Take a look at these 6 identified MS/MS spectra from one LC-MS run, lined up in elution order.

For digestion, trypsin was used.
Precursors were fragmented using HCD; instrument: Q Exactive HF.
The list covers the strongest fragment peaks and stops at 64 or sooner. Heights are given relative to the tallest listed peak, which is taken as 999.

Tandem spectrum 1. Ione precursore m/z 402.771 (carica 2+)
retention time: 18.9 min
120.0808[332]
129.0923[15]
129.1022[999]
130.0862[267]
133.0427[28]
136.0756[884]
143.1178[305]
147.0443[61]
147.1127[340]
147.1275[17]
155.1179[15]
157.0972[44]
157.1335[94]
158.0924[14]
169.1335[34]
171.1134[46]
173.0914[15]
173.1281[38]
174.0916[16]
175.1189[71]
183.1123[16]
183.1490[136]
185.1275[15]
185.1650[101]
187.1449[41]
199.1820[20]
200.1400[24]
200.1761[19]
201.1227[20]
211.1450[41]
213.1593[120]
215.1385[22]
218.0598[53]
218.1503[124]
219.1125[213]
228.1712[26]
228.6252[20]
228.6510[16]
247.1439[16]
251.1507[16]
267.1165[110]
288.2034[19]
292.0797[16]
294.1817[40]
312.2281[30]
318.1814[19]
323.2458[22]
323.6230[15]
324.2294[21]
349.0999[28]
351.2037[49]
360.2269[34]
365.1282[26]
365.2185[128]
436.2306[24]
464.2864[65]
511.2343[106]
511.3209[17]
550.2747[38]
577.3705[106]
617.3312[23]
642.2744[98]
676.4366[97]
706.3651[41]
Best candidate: KVLVFAK - 99%
Monoisotopic mass: 803.5269 Da; Cleavages seen: 6 of 6; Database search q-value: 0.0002; Observed mass: 803.527 Da
What each peak is:
120.0808[332] "imm F"
129.0923[15] "?"
129.1022[999] "y1-H2O"
130.0862[267] "y1-NH3"
133.0427[28] "?"
136.0756[884] "?"
143.1178[305] "?"
147.0443[61] "?"
147.1127[340] "y1"
147.1275[17] "?"
155.1179[15] "?"
157.0972[44] "?"
157.1335[94] "?"
158.0924[14] "?"
169.1335[34] "?"
171.1134[46] "?"
173.0914[15] "?"
173.1281[38] "?"
174.0916[16] "?"
175.1189[71] "?"
183.1123[16] "?"
183.1490[136] "?"
185.1275[15] "?"
185.1650[101] "?"
187.1449[41] "?"
199.1820[20] "?"
200.1400[24] "y2-H2O"
200.1761[19] "a2"
201.1227[20] "y2-NH3"
211.1450[41] "b2-NH3"
213.1593[120] "?"
215.1385[22] "?"
218.0598[53] "?"
218.1503[124] "y2"
219.1125[213] "?"
228.1712[26] "b2"
228.6252[20] "?"
228.6510[16] "?"
247.1439[16] "?"
251.1507[16] "?"
267.1165[110] "?"
288.2034[19] "?"
292.0797[16] "?"
294.1817[40] "?"
312.2281[30] "internal VLV"
318.1814[19] "internal VFA"
323.2458[22] "b3-H2O"
323.6230[15] "?"
324.2294[21] "b3-NH3"
349.0999[28] "?"
351.2037[49] "?"
360.2269[34] "internal LVF"
365.1282[26] "?"
365.2185[128] "y3"
436.2306[24] "?"
464.2864[65] "y4"
511.2343[106] "?"
511.3209[17] "?"
550.2747[38] "?"
577.3705[106] "y5"
617.3312[23] "?"
642.2744[98] "?"
676.4366[97] "y6"
706.3651[41] "?"

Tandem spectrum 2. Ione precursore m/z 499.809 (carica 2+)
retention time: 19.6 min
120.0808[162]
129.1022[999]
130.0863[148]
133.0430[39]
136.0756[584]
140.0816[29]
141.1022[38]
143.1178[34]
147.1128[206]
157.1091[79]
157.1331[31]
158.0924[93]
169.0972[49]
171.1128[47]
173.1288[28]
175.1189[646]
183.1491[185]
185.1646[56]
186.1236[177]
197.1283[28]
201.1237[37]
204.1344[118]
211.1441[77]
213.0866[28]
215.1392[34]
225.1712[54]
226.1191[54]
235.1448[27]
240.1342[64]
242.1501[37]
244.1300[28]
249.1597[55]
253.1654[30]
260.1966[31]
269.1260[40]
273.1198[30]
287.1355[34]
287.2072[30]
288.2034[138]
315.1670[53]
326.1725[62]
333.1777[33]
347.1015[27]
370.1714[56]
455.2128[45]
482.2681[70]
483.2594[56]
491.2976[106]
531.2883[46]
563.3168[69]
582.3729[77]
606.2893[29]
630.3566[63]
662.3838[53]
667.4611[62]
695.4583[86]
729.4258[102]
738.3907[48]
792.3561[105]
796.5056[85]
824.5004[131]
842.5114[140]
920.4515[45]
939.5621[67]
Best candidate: RLVVGGLER - 99%
Monoisotopic mass: 997.6033 Da; Cleavages seen: 7 of 8; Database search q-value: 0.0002; Observed mass: 997.603 Da
What each peak is:
120.0808[162] "?"
129.1022[999] "?"
130.0863[148] "?"
133.0430[39] "?"
136.0756[584] "?"
140.0816[29] "?"
141.1022[38] "?"
143.1178[34] "?"
147.1128[206] "?"
157.1091[79] "y1-H2O"
157.1331[31] "?"
158.0924[93] "y1-NH3"
169.0972[49] "?"
171.1128[47] "?"
173.1288[28] "?"
175.1189[646] "y1"
183.1491[185] "?"
185.1646[56] "?"
186.1236[177] "?"
197.1283[28] "?"
201.1237[37] "?"
204.1344[118] "?"
211.1441[77] "?"
213.0866[28] "?"
215.1392[34] "?"
225.1712[54] "?"
226.1191[54] "?"
235.1448[27] "?"
240.1342[64] "?"
242.1501[37] "?"
244.1300[28] "?"
249.1597[55] "?"
253.1654[30] "b2-NH3"
260.1966[31] "?"
269.1260[40] "?"
273.1198[30] "?"
287.1355[34] "y2-NH3"
287.2072[30] "?"
288.2034[138] "?"
315.1670[53] "?"
326.1725[62] "?"
333.1777[33] "?"
347.1015[27] "?"
370.1714[56] "?"
455.2128[45] "?"
482.2681[70] "?"
483.2594[56] "?"
491.2976[106] "p-NH3²⁺"
531.2883[46] "y5"
563.3168[69] "?"
582.3729[77] "b6"
606.2893[29] "?"
630.3566[63] "y6"
662.3838[53] "?"
667.4611[62] "a7"
695.4583[86] "b7"
729.4258[102] "y7"
738.3907[48] "?"
792.3561[105] "?"
796.5056[85] "a8"
824.5004[131] "b8"
842.5114[140] "y8"
920.4515[45] "?"
939.5621[67] "?"

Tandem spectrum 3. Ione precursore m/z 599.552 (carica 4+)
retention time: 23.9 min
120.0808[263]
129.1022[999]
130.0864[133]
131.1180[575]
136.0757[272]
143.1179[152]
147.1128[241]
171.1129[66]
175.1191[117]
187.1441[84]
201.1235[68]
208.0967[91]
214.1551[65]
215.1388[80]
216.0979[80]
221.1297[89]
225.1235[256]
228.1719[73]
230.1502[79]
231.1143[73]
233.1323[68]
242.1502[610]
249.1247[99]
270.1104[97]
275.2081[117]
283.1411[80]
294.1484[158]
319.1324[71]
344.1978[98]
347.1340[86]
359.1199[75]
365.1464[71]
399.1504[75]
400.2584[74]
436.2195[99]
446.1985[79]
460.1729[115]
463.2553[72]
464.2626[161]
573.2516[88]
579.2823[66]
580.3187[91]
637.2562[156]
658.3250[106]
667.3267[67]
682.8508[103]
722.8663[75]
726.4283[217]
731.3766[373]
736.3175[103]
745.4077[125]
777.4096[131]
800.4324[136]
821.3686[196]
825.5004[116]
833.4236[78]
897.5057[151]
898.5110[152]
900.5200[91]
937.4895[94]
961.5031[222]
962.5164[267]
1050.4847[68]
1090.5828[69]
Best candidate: FTLTNEDIPGDETHVSINHKK - 90%
Monoisotopic mass: 2394.1816 Da; Cleavages seen: 9 of 20; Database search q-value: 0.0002; Observed mass: 2394.179 Da
What each peak is:
120.0808[263] "imm F"
129.1022[999] "y1-H2O"
130.0864[133] "y1-NH3"
131.1180[575] "?"
136.0757[272] "?"
143.1179[152] "?"
147.1128[241] "y1"
171.1129[66] "?"
175.1191[117] "?"
187.1441[84] "?"
201.1235[68] "?"
208.0967[91] "?"
214.1551[65] "?"
215.1388[80] "?"
216.0979[80] "?"
221.1297[89] "a2"
225.1235[256] "?"
228.1719[73] "?"
230.1502[79] "?"
231.1143[73] "b2-H2O"
233.1323[68] "?"
242.1502[610] "?"
249.1247[99] "b2"
270.1104[97] "internal PGD"
275.2081[117] "y2"
283.1411[80] "?"
294.1484[158] "?"
319.1324[71] "?"
344.1978[98] "b3-H2O"
347.1340[86] "?"
359.1199[75] "internal NED"
365.1464[71] "?"
399.1504[75] "internal PGDE"
400.2584[74] "?"
436.2195[99] "?"
446.1985[79] "?"
460.1729[115] "?"
463.2553[72] "b4"
464.2626[161] "?"
573.2516[88] "?"
579.2823[66] "?"
580.3187[91] "?"
637.2562[156] "internal PGDETH"
658.3250[106] "?"
667.3267[67] "?"
682.8508[103] "y12²⁺"
722.8663[75] "y13-NH3²⁺"
726.4283[217] "y6"
731.3766[373] "y13²⁺"
736.3175[103] "?"
745.4077[125] "?"
777.4096[131] "?"
800.4324[136] "?"
821.3686[196] "b7"
825.5004[116] "y7"
833.4236[78] "?"
897.5057[151] "?"
898.5110[152] "?"
900.5200[91] "?"
937.4895[94] "?"
961.5031[222] "?"
962.5164[267] "?"
1050.4847[68] "?"
1090.5828[69] "?"

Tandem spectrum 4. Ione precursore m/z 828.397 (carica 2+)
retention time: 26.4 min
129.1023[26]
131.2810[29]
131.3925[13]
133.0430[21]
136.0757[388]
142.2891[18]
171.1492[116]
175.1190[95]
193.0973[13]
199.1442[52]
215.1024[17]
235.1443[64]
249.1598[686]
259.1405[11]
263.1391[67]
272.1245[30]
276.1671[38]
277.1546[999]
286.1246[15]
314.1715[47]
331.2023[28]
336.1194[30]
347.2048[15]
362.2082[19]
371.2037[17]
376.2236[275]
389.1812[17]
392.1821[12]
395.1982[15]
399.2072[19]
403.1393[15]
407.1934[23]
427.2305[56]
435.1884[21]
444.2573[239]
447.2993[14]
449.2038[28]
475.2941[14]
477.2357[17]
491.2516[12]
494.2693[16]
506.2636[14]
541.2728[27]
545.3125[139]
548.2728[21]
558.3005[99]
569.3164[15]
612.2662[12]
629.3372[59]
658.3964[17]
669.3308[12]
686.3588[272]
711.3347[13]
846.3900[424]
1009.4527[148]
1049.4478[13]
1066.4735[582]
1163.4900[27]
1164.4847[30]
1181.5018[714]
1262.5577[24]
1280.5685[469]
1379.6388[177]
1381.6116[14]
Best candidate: LYVVDGYC[Carbamidomethyl]GANPATR - 99%
Monoisotopic mass: 1654.7773 Da; Cleavages seen: 13 of 14; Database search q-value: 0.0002; Observed mass: 1654.779 Da
What each peak is:
129.1023[26] "?"
131.2810[29] "?"
131.3925[13] "?"
133.0430[21] "imm C(cam)"
136.0757[388] "imm Y"
142.2891[18] "?"
171.1492[116] "internal VV-CO"
175.1190[95] "y1"
193.0973[13] "?"
199.1442[52] "internal VV"
215.1024[17] "internal VD"
235.1443[64] "internal YV-CO"
249.1598[686] "a2"
259.1405[11] "?"
263.1391[67] "internal YV"
272.1245[30] "internal VDG"
276.1671[38] "y2"
277.1546[999] "b2"
286.1246[15] "?"
314.1715[47] "internal VVD"
331.2023[28] "?"
336.1194[30] "internal DGY"
347.2048[15] "y3"
362.2082[19] "internal YVV"
371.2037[17] "?"
376.2236[275] "b3"
389.1812[17] "?"
392.1821[12] "?"
395.1982[15] "?"
399.2072[19] "?"
403.1393[15] "internal C[Carbamidomethyl]GAN"
407.1934[23] "?"
427.2305[56] "y4-NH3"
435.1884[21] "internal VDGY"
444.2573[239] "y4"
447.2993[14] "a4"
449.2038[28] "?"
475.2941[14] "b4"
477.2357[17] "internal YVVD"
491.2516[12] "?"
494.2693[16] "?"
506.2636[14] "?"
541.2728[27] "y5-NH3"
545.3125[139] "?"
548.2728[21] "?"
558.3005[99] "y5"
569.3164[15] "?"
612.2662[12] "?"
629.3372[59] "y6"
658.3964[17] "?"
669.3308[12] "y7-NH3"
686.3588[272] "y7"
711.3347[13] "?"
846.3900[424] "y8"
1009.4527[148] "y9"
1049.4478[13] "y10-NH3"
1066.4735[582] "y10"
1163.4900[27] "y11-H2O"
1164.4847[30] "y11-NH3"
1181.5018[714] "y11"
1262.5577[24] "y12-H2O"
1280.5685[469] "y12"
1379.6388[177] "y13"
1381.6116[14] "?"

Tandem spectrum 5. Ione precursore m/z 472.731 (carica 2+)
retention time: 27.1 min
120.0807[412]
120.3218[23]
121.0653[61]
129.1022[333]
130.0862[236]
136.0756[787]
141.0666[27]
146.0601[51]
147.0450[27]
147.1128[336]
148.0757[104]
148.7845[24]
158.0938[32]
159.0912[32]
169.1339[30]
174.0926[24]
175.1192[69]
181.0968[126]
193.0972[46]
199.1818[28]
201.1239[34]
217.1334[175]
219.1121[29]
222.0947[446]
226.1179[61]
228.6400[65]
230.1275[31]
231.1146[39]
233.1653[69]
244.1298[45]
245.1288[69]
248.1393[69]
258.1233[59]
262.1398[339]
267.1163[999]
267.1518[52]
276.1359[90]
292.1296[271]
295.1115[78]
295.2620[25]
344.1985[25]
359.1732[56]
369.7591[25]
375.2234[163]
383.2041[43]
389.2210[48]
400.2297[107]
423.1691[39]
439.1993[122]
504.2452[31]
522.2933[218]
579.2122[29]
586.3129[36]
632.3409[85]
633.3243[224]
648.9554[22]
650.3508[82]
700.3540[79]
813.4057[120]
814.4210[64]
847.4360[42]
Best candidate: MYQFLDK - 99%
Monoisotopic mass: 943.4473 Da; Cleavages seen: 5 of 6; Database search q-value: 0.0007; Observed mass: 943.447 Da
What each peak is:
120.0807[412] "imm F"
120.3218[23] "?"
121.0653[61] "?"
129.1022[333] "y1-H2O"
130.0862[236] "y1-NH3"
136.0756[787] "imm Y"
141.0666[27] "?"
146.0601[51] "?"
147.0450[27] "?"
147.1128[336] "y1"
148.0757[104] "?"
148.7845[24] "?"
158.0938[32] "?"
159.0912[32] "?"
169.1339[30] "?"
174.0926[24] "?"
175.1192[69] "?"
181.0968[126] "?"
193.0972[46] "?"
199.1818[28] "?"
201.1239[34] "?"
217.1334[175] "?"
219.1121[29] "?"
222.0947[446] "?"
226.1179[61] "?"
228.6400[65] "?"
230.1275[31] "?"
231.1146[39] "?"
233.1653[69] "?"
244.1298[45] "y2-H2O"
245.1288[69] "?"
248.1393[69] "internal QF-CO"
258.1233[59] "?"
262.1398[339] "y2"
267.1163[999] "a2"
267.1518[52] "?"
276.1359[90] "internal QF"
292.1296[271] "internal YQ"
295.1115[78] "b2"
295.2620[25] "?"
344.1985[25] "?"
359.1732[56] "?"
369.7591[25] "?"
375.2234[163] "y3"
383.2041[43] "?"
389.2210[48] "internal QFL"
400.2297[107] "?"
423.1691[39] "b3"
439.1993[122] "internal YQF"
504.2452[31] "internal QFLD"
522.2933[218] "y4"
579.2122[29] "?"
586.3129[36] "?"
632.3409[85] "y5-H2O"
633.3243[224] "y5-NH3"
648.9554[22] "?"
650.3508[82] "y5"
700.3540[79] "?"
813.4057[120] "?"
814.4210[64] "?"
847.4360[42] "?"

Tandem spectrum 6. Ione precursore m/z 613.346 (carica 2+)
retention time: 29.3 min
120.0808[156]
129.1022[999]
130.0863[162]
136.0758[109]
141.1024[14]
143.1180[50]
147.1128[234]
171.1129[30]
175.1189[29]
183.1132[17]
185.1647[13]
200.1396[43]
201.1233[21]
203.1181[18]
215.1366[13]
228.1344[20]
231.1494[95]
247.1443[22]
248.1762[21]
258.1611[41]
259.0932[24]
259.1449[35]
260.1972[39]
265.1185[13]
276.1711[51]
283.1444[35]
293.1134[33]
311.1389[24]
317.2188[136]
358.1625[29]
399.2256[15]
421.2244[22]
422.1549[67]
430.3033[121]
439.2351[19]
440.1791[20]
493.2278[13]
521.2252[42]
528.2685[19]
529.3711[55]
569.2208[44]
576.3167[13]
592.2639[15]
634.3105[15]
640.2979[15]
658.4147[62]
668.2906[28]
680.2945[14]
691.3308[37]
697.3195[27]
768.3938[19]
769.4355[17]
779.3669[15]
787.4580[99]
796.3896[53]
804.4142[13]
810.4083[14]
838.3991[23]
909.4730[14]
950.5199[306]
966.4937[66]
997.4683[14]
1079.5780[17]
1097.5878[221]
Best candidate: KFYEEVLGIK - 99%
Monoisotopic mass: 1224.6754 Da; Cleavages seen: 9 of 9; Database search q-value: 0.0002; Observed mass: 1224.677 Da
What each peak is:
120.0808[156] "imm F"
129.1022[999] "y1-H2O"
130.0863[162] "y1-NH3"
136.0758[109] "imm Y"
141.1024[14] "?"
143.1180[50] "internal LG-CO"
147.1128[234] "y1"
171.1129[30] "internal LG"
175.1189[29] "?"
183.1132[17] "?"
185.1647[13] "?"
200.1396[43] "?"
201.1233[21] "?"
203.1181[18] "?"
215.1366[13] "?"
228.1344[20] "?"
231.1494[95] "?"
247.1443[22] "?"
248.1762[21] "a2"
258.1611[41] "b2-H2O"
259.0932[24] "internal EE"
259.1449[35] "b2-NH3"
260.1972[39] "y2"
265.1185[13] "internal YE-CO"
276.1711[51] "b2"
283.1444[35] "internal FY-CO"
293.1134[33] "internal YE"
311.1389[24] "internal FY"
317.2188[136] "y3"
358.1625[29] "internal EEV"
399.2256[15] "internal EVLG"
421.2244[22] "b3-H2O"
422.1549[67] "internal YEE"
430.3033[121] "y4"
439.2351[19] "b3"
440.1791[20] "internal FYE"
493.2278[13] "?"
521.2252[42] "internal YEEV"
528.2685[19] "?"
529.3711[55] "y5"
569.2208[44] "internal FYEE"
576.3167[13] "?"
592.2639[15] "?"
634.3105[15] "?"
640.2979[15] "?"
658.4147[62] "y6"
668.2906[28] "?"
680.2945[14] "b5-NH3"
691.3308[37] "?"
697.3195[27] "b5"
768.3938[19] "a6"
769.4355[17] "?"
779.3669[15] "b6-NH3"
787.4580[99] "y7"
796.3896[53] "b6"
804.4142[13] "?"
810.4083[14] "?"
838.3991[23] "?"
909.4730[14] "b7"
950.5199[306] "y8"
966.4937[66] "b8"
997.4683[14] "?"
1079.5780[17] "b9"
1097.5878[221] "y9"